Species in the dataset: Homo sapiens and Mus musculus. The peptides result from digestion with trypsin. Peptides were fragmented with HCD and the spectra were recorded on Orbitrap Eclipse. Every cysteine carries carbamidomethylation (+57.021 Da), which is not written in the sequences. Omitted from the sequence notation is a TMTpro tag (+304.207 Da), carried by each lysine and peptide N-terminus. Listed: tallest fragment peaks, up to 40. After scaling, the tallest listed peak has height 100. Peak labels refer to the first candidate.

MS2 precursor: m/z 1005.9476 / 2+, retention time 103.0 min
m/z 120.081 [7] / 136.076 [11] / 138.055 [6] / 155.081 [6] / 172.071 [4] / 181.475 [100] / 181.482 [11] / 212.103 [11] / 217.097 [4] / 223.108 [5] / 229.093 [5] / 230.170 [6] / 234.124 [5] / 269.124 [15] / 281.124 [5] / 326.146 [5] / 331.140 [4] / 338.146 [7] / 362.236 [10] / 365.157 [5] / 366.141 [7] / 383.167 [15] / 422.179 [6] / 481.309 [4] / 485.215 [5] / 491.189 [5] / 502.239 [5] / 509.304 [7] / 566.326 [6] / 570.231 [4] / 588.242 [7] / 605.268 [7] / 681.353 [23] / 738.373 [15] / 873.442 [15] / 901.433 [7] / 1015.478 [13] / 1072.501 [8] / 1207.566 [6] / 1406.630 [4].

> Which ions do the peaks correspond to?
b4 at 681.353, int PGGGN at 383.167, int GGGP at 269.124, a6 at 873.442, b5 at 738.373, b7 at 1015.478, immonium Y at 136.076, int GGP at 212.103, b1 at 362.236, b8 at 1072.501, b2 at 509.304, b6 at 901.433, y7-NH3 at 588.242, immonium F at 120.081, y7 at 605.268, b3 at 566.326, y6-NH3 at 491.189, int GGN at 229.093, y2 at 223.108, a2 at 481.309, int GGG at 172.071, b12 at 1406.630

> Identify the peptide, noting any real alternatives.
GFGDGYNGYGGGPGGGNFG
Reliability: near certain

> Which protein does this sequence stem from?
Heterogeneous nuclear ribonucleoproteins A2/B1 (HNRNPA2B1, P22626, Homo sapiens), residues 239 to 257; number of other genes with the same peptide: 1.

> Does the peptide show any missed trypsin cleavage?
None were missed.

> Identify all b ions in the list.
b1, b2, b3, b4, b5, b6, b7, b8 and b12.